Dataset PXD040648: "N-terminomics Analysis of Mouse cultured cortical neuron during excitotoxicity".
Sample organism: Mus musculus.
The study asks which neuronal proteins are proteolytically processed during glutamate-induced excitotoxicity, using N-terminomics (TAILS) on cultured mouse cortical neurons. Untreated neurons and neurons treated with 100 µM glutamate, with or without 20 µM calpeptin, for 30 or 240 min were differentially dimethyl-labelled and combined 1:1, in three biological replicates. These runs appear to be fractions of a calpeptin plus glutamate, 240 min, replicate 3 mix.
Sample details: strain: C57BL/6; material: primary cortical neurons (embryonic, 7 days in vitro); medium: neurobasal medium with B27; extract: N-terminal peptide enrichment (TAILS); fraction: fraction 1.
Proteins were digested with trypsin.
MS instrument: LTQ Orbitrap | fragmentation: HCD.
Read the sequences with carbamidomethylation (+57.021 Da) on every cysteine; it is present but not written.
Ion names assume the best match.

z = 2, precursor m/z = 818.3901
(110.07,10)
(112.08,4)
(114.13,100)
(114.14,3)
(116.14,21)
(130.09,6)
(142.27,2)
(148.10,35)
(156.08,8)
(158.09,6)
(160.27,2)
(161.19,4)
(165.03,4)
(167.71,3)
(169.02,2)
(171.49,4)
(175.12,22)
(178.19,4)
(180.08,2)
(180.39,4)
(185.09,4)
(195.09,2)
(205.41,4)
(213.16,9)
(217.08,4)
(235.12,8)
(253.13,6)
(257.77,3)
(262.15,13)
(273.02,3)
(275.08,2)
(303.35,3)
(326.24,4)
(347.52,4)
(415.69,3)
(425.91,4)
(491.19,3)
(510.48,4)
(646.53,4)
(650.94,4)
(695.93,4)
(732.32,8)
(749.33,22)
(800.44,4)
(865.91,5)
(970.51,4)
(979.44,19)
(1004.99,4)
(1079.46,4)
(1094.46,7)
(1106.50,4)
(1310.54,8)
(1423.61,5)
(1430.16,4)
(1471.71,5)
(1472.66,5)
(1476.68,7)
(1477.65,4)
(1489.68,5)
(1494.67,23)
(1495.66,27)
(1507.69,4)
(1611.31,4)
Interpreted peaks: a1 = 114.13, y1-NH3 = 158.09, y1 = 175.12, int(PS) = 185.09, b2 = 213.16, int(SE) = 217.08, y2 = 262.15, b3 = 326.24, y7-NH3 = 732.32, y7 = 749.33, y9 = 979.44, y10 = 1094.46, y12 = 1310.54, y13 = 1423.61, y14-NH3 = 1477.65, y14 = 1494.67
Top candidate: [Dimethyl]-LALSEDTEPSSSESR, probability 0.90
Modified residues: dimethylation on the N-terminus
Calculated monoisotopic mass: 1634.7635 Da
Precursor error: +1.3 ppm
Matched intensity: 49%
Backbone bonds with an ion: 8 of 14
Protein: Protein FAM171A2 (Fam171a2, A2A699)
Protein positions: 720-734
Protein's organism: Mus musculus
Neutral mass: 1634.766 Da
Order taken from the database: S4-E5, T7-E8, P9-E13